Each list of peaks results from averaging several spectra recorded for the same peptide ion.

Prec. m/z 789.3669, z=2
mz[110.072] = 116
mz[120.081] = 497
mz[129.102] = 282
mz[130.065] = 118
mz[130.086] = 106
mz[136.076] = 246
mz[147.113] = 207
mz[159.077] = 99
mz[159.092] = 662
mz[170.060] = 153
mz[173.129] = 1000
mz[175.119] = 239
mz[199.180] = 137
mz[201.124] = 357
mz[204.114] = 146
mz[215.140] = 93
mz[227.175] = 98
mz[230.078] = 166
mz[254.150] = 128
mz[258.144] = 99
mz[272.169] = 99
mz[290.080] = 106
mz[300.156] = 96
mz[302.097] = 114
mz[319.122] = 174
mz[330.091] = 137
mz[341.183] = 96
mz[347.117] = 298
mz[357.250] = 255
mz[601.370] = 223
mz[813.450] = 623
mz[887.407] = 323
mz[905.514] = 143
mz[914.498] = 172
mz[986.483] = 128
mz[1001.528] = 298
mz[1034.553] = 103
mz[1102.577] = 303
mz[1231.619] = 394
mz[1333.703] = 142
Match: WC(+57.02)ETSTPDLELAR (near certain)
Modified residues: carbamidomethylation on C2; Chemical formula: C67H104N18O24S; Calculated monoisotopic mass: 1576.7192 Da; Intensity explained: 37%; Bonds covered: 7 of 12; Order not shown by the fragments: W1-C2, P7-D8, L9-A12
Annotation:
mz[110.072] = 116 ?
mz[120.081] = 497 ?
mz[129.102] = 282 ?
mz[130.065] = 118 ?
mz[130.086] = 106 ?
mz[136.076] = 246 ?
mz[147.113] = 207 ?
mz[159.077] = 99 ?
mz[159.092] = 662 imm. W
mz[170.060] = 153 ?
mz[173.129] = 1000 ?
mz[175.119] = 239 y1
mz[199.180] = 137 ?
mz[201.124] = 357 ?
mz[204.114] = 146 ?
mz[215.140] = 93 ?
mz[227.175] = 98 ?
mz[230.078] = 166 ?
mz[254.150] = 128 ?
mz[258.144] = 99 ?
mz[272.169] = 99 ?
mz[290.080] = 106 ?
mz[300.156] = 96 ?
mz[302.097] = 114 ?
mz[319.122] = 174 a2
mz[330.091] = 137 ?
mz[341.183] = 96 ?
mz[347.117] = 298 b2
mz[357.250] = 255 ?
mz[601.370] = 223 y5
mz[813.450] = 623 y7
mz[887.407] = 323 ?
mz[905.514] = 143 ?
mz[914.498] = 172 y8
mz[986.483] = 128 ?
mz[1001.528] = 298 y9
mz[1034.553] = 103 ?
mz[1102.577] = 303 y10
mz[1231.619] = 394 y11
mz[1333.703] = 142 ?

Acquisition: Sample from Escherichia coli. Method used for fragmentation: HCD.